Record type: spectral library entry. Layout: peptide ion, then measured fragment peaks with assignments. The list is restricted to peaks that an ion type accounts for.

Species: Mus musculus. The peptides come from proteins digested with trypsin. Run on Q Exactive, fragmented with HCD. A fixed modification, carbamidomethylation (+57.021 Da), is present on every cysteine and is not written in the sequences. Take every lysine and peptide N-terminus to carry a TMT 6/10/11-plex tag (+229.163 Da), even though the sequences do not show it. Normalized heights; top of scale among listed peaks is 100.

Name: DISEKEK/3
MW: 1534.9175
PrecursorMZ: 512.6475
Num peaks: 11
102.055 11 immonium E
230.170 100 cleaved tag
244.155 10 y2-H2O++
345.198 52 b1
376.276 32 y1
430.287 9 a2
431.792 10 y3++
458.283 12 b2
505.320 12 y2
596.371 33 y6++
674.357 9 b4
Conf.: 0.85
Alternatives: DLSEKEK (0.15)

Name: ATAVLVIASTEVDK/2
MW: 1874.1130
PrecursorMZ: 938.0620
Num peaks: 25
230.170 100 cleaved tag
273.212 15 a1
301.207 28 b1
374.260 8 a2
376.275 84 y1
384.244 4 b2-H2O
402.255 32 b2
445.297 15 a3
473.292 72 b3
491.302 14 y2
544.366 12 a4
572.360 77 b4
590.370 13 y3
657.447 5 a5
685.444 61 b5
719.413 4 y4
784.512 38 b6
820.459 5 y5
897.597 16 b7
907.496 11 y6
968.634 6 b8
978.531 19 y7
1091.615 12 y8
1190.681 9 y9
1303.763 8 y10
Conf.: 0.99

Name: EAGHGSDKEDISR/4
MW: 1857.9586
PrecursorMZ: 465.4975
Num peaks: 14
110.072 100 immonium H
158.093 7 y1-NH3
175.119 24 y1
230.170 21 cleaved tag
245.125 5 y2-NH3
312.669 10 b4++
331.219 10 a1
359.213 23 b1
375.234 14 y3
402.256 7 a2
430.251 24 b2
487.272 65 b3
602.336 5 int(DKE)
618.325 18 y9++
Conf.: 0.99